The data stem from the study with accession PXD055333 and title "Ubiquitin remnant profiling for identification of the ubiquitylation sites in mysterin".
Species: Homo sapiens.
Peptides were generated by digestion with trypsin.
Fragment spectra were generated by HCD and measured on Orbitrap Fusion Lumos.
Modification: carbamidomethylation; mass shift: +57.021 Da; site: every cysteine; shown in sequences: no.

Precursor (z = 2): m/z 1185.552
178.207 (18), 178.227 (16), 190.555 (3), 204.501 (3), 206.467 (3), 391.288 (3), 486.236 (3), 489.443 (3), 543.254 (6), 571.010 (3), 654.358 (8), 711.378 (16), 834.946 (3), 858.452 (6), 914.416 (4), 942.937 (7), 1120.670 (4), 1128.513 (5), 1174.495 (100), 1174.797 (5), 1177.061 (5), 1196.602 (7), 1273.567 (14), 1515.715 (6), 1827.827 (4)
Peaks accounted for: 1174.495 is y11; 1273.567 is y12; 1515.715 is y13; 1827.827 is y16; 914.416 is y16 2+; 942.937 is y17 2+; 486.236 is b4; 543.254 is b5; 1196.602 is b10; 654.358 is int PSQK(+114.04)V
Peptide matches:
  (-17.03)-QNIFGPSQK(+114.04)VPGGEQEDAESR [probable]
Elemental formula: C99H152N30O38
Cleavages seen: 5 of 20
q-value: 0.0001
Organism: Homo sapiens
Observed mass: 2369.089 Da